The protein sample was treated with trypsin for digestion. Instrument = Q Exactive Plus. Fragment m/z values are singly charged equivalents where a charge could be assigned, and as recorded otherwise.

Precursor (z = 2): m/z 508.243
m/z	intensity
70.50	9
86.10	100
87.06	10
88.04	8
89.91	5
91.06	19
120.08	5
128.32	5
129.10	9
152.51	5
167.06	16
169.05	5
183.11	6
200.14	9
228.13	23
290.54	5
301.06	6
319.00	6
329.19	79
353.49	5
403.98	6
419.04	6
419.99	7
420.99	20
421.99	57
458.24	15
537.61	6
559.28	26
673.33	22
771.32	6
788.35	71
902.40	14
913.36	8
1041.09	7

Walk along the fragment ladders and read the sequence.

The precursor, m/z 508.243 with charge state 2+, has neutral mass 1014.471 Da.

Starting from water plus a proton (19.018), the y series reads from the C-terminus:
y ion 329.19: +310.17 = a stretch that the mass alone does not identify
y ion 458.24: +129.05 = E
y ion 559.28: +101.04 = T
y ion 673.33: +114.05 = N
y ion 788.35: +115.02 = D
y ion 902.40: +114.05 = N
Final y -> MH+: 113.08 = L/I

Partial sequence: LNDNTE<310.17>. L is written for L/I.

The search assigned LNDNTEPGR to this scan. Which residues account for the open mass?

PGR accounts for the 310.17 gap (calc. 310.175).
Its calculated mass is 1014.473 Da, and the precursor gives 1014.471.

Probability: 99%
Fragment matches: imm. L/I at 86.10 | y3 at 329.19 | y7 at 788.35 | y5 at 559.28 | b2 at 228.13 | y6 at 673.33 | y4 at 458.24 | y8 at 902.40 | imm. N at 87.06 | a2 at 200.14 | imm. D at 88.04 | y7-NH3 at 771.32